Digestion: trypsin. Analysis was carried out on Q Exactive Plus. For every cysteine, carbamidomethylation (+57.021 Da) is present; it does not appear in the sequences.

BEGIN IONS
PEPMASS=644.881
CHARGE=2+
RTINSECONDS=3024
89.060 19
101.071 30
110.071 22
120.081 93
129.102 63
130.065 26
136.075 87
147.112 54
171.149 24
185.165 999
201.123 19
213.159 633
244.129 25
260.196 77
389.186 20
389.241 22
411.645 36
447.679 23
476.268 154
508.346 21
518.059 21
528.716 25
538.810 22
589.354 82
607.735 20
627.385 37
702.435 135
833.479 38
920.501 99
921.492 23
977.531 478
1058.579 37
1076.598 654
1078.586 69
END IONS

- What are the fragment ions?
  147.112: y(1); 260.196: y(2); 389.241: y(3); 476.268: y(4); 589.354: y(5); 702.435: y(6); 833.479: y(7); 977.531: y(9); 1076.598: y(10); 213.159: b(2); 129.102: y(1)-H2O; 185.165: a(2); 201.123: int LS; 244.129: int VGS; 389.186: int GSML

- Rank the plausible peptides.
  LVVGSMLLSELK 99%